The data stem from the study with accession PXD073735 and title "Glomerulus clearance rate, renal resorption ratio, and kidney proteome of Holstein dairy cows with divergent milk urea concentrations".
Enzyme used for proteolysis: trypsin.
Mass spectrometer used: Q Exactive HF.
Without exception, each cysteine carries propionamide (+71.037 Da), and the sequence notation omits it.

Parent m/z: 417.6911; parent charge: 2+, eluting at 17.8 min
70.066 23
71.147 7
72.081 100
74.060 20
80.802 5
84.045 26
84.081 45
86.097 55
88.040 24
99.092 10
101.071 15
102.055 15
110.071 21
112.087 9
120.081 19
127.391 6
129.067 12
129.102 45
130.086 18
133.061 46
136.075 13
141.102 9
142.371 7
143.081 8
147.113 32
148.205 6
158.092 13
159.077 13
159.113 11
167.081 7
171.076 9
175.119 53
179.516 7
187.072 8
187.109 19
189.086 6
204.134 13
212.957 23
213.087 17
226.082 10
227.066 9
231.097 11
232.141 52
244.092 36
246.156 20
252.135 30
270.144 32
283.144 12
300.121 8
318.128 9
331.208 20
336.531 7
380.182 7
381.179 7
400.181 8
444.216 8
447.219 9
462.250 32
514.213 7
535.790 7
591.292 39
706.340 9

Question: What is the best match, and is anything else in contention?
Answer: DQEMVGR, probability 0.98

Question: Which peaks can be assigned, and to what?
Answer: 72.081 immonium V, 84.045 immonium E-H2O, 88.040 a(1)+, 101.071 immonium Q, 102.055 immonium E, 112.087 immonium R-NH3, 158.092 y(1)-NH3+, 175.119 y(1)+, 226.082 b(2)-H2O+, 227.066 b(2)-NH3+, 232.141 y(2)+, 244.092 b(2)+, 331.208 y(3)+, 462.250 y(4)+, 591.292 y(5)+

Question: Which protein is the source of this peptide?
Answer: N-acetylgalactosamine-6-sulfatase (GALNS, A0AAA9U1E9), residues 253 to 259.